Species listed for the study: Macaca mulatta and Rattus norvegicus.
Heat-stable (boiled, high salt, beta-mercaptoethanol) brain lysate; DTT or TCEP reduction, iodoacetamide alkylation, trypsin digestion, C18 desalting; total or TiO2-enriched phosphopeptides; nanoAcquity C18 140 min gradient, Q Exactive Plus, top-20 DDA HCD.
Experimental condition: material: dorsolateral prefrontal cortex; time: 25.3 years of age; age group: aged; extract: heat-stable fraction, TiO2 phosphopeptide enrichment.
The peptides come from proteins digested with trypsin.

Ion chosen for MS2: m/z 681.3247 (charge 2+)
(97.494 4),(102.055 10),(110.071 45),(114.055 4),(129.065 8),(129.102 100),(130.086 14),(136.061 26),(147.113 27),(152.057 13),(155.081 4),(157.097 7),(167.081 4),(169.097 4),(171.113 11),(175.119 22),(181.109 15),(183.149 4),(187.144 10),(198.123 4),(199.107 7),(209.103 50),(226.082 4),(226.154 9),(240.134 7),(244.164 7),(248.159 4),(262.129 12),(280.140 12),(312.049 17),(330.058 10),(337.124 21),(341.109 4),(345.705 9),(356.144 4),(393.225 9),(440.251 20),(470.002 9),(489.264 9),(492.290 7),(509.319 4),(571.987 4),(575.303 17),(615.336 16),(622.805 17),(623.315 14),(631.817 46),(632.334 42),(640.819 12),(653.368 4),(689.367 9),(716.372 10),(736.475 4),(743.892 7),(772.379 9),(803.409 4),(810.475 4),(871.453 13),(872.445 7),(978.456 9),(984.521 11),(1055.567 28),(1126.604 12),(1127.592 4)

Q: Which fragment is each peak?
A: 129.102 is y(1)-H2O, 209.103 is b(2), 110.071 is imm(H), 632.334 is precursor-H3PO4 2+, 1055.567 is y(10)-H3PO4, 147.113 is y(1), 575.303 is y(5), 181.109 is a(2), 130.086 is y(1)-NH3, 871.453 is y(8)-H3PO4, 1126.604 is y(11)-H3PO4, 280.140 is b(3), 262.129 is b(3)-H2O, 102.055 is imm(E), 393.225 is b(4), 689.367 is b(7)-H3PO4, 772.379 is y(7)-H3PO4, 492.290 is b(5), 248.159 is y(2)

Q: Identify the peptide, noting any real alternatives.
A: {"HAALVS(ph)QPETTK": 0.99}

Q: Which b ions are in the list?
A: b2, b3, b4 and b5.

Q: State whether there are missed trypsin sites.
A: None.